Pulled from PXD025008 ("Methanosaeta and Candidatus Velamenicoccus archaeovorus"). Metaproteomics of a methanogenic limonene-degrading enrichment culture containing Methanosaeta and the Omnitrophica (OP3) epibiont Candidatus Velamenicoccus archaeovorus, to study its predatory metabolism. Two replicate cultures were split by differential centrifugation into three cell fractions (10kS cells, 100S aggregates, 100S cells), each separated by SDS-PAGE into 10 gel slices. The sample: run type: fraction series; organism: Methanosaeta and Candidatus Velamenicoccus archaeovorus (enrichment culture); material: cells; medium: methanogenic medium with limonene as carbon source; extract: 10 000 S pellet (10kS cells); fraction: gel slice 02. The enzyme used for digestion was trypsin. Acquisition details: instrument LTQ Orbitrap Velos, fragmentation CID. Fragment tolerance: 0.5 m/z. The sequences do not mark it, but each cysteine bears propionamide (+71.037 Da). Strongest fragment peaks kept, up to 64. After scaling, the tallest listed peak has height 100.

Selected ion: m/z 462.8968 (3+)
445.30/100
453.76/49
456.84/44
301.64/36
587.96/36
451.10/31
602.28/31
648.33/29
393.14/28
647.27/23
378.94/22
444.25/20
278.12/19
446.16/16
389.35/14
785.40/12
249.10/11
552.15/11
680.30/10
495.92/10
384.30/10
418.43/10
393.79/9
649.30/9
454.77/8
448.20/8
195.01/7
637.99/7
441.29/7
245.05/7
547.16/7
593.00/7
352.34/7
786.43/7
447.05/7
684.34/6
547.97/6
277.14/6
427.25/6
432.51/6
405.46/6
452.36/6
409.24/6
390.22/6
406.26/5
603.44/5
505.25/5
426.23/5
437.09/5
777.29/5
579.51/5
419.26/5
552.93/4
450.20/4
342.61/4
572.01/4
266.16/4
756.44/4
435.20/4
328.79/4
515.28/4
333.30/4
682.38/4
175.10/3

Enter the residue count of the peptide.
13 amino acid residues.

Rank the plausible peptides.
GHAISFATPDQSR, almost certain

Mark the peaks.
175.10 y1 | 195.01 b2 | 266.16 b3 | 301.64 y5++ | 352.34 y6++ | 384.30 b8-H2O++ | 393.14 b8++ | 444.25 y12+++ | 448.20 b5-H2O | 456.84 precursor-H2O+++ | 495.92 y9-H2O++ | 505.25 y4 | 587.96 y11-H2O++ | 602.28 y5 | 603.44 y5 iso1 | 684.34 b7 | 785.40 b8 | 786.43 b8 iso1

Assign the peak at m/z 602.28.
Ion: y5. m/z: 602.28. Corresponds to the last 5 residues (PDQSR), charge 1+.

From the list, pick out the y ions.
y1, y4, y5, y6 and y12.

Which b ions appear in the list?
b2, b3, b7 and b8.